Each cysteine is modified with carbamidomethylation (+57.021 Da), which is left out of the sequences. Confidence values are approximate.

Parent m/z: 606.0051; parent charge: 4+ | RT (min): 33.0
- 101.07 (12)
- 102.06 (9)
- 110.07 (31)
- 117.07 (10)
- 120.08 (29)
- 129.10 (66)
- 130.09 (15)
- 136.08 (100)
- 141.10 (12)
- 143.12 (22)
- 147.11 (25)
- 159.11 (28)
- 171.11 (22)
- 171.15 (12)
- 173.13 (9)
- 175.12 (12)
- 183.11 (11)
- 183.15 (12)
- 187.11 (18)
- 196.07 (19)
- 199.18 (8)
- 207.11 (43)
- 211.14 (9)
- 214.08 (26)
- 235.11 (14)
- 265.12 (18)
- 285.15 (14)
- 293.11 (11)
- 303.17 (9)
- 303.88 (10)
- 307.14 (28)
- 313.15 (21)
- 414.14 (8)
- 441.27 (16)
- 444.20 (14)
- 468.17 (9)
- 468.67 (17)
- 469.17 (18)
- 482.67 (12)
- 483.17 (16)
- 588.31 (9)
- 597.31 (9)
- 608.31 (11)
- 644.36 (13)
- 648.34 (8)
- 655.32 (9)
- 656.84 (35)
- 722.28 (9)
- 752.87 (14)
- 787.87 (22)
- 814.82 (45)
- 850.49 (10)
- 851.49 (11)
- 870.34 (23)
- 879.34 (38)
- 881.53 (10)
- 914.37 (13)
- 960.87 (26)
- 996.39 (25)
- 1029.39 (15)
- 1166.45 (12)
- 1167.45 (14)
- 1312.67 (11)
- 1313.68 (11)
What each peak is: imm(Q) 101.07, imm(E) 102.06, imm(H) 110.07, a(2) 117.07, imm(F) 120.08, y(1)-18 129.10, y(1)-17 130.09, imm(Y) 136.08, internal VA-28 143.12, y(1) 147.11, internal SV-28 159.11, internal VA 171.11, internal SV 187.11, internal AY-28 207.11, b(3)-18 214.08, internal AY 235.11, internal YE-28 265.12, internal YE 293.11, y(2) 307.14, b(4)-18 313.15, y(3) 444.20, y(10)(2+) 722.28, y(12)(2+) 814.82, y(13)-18(2+) 870.34, y(13)(2+) 879.34, y(6) 914.37, y(14)(2+) 960.87, y(15)(2+) 996.39, y(7) 1029.39, y(8) 1166.45, y(8) 13C 1167.45
Leading candidate: GSSVVAYEGQSW(+3.99)HDYCFHCK - 85%
Modifications: oxidation to kynurenine on W12
Precursor mass error: -1.5 ppm
Matched intensity: 65%
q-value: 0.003
Neutral mass: 2419.991 Da

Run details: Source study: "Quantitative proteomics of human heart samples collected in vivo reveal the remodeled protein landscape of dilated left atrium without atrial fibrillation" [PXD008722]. The sample was prepared from Homo sapiens. Sample details: material: right atrium biopsy; clinical group: mitral valve regurgitation; fraction: 6. Enzyme used for proteolysis: trypsin. Precursors were fragmented using HCD; instrument: Q Exactive.